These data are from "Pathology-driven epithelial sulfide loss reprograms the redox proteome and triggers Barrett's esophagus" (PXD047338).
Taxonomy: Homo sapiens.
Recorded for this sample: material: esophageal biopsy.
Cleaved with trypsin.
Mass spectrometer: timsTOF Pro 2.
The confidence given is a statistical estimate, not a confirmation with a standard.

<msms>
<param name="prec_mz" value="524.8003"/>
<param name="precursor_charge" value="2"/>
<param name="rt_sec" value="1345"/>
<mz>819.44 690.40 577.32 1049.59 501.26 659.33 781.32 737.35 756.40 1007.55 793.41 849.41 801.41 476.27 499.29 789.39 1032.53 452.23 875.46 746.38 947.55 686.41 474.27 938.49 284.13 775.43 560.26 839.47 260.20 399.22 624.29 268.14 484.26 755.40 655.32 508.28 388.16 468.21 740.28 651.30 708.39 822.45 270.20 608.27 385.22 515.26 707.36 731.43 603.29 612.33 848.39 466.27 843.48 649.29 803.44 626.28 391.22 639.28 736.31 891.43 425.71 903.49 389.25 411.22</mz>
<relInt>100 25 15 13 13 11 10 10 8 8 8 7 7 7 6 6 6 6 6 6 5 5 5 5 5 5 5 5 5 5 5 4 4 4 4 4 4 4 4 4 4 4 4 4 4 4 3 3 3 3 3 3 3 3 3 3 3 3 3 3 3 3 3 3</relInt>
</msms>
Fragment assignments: y2 260.20; y4 476.27; y5 577.32; y6 690.40; y7 819.44; y8 947.55; y8++ 474.27; b7 789.39
Assignment: TKELTSELK
Estimated confidence: 0.99
Precursor error: +4.6 ppm | Bond coverage: 6 of 8 | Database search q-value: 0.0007 | Source protein: Neutrophil gelatinase-associated lipocalin (LCN2, P80188) | Residues: 161-169 | Taxon: Homo sapiens | Precursor neutral mass: 1047.586 Da